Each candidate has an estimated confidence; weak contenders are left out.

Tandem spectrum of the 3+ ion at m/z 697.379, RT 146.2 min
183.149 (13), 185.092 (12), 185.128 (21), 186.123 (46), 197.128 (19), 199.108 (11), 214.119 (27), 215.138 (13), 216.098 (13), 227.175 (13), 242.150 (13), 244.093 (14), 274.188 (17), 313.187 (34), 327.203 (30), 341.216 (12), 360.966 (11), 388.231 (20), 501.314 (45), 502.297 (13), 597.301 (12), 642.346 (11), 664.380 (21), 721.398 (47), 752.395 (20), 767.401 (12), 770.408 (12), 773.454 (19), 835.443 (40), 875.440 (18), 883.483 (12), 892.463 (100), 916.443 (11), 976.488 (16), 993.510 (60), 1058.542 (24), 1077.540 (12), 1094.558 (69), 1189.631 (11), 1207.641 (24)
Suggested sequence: AIQINETLLTTGNGYLNVR, probability 99%
Modified residues: none | Formula: C91H152N26O30 | Share of listed intensity explained: 84% | Backbone bonds with an ion: 13 of 18 | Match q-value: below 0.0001 | Protein's organism: Chlorobaculum tepidum
Fragment matches:
274.188 → y2
388.231 → y3
501.314 → y4
664.380 → y5
721.398 → y6
835.443 → y7
892.463 → y8
993.510 → y9
1094.558 → y10
1207.641 → y11
185.128 → b2
313.187 → b3
770.408 → b7
883.483 → b8
875.440 → y8-NH3
976.488 → y9-NH3
1077.540 → y10-NH3
1189.631 → y11-H2O
767.401 → y14-NH3²⁺
752.395 → b7-H2O
186.123 → int. NV-CO
197.128 → int. TL-H2O
214.119 → int. NV
215.138 → int. TL
216.098 → int. NE-CO
227.175 → int. LL
242.150 → int. IQ
244.093 → int. NE
327.203 → int. LNV

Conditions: Species of origin: Chlorobaculum tepidum TLS. Conditions of this sample: material: whole cell lysate; time: 40 hours post incubation. The enzyme used for digestion was trypsin. The technique used to fragment the peptides was HCD.